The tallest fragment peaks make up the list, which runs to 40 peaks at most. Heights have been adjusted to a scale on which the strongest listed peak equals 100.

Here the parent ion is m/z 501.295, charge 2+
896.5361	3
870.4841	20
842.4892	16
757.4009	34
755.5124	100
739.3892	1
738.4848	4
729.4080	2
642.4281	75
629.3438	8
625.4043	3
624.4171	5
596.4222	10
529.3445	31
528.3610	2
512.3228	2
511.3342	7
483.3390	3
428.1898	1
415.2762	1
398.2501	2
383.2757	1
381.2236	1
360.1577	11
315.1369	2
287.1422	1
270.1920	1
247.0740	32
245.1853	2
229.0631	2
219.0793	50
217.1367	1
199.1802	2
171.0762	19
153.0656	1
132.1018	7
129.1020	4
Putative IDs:
#1 DMLIRQLL (99%)
Elemental formula: C44H80N12O12S
Theoretical neutral mass: 1000.5739 Da
Explained intensity: 88%
Protein match: RNA-binding protein 25 (RBM25, P49756)
Protein positions: 100-107
Observed mass: 1000.575 Da
Order not shown by the fragments: D1-M2
Labelled peaks: y1 (132.1018); y2 (245.1853); y4 (529.3445); y5 (642.4281); y6 (755.5124); b2 (247.0740); b3 (360.1577); b5 (629.3438); b6 (757.4009); b7 (870.4841); y4-H2O (511.3342); y4-NH3 (512.3228); y5-NH3 (625.4043); y6-NH3 (738.4848); b2-H2O (229.0631); b6-H2O (739.3892); a2 (219.0793); a6 (729.4080); a7 (842.4892); int IR (270.1920); int LIR (383.2757); int IRQ (398.2501)

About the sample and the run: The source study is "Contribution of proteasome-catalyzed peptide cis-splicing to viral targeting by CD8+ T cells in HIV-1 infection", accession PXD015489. Species: Homo sapiens. The spectra come from peptides that were not subjected to protease digestion. The mass spectrometer used for acquisition was Orbitrap Fusion Lumos.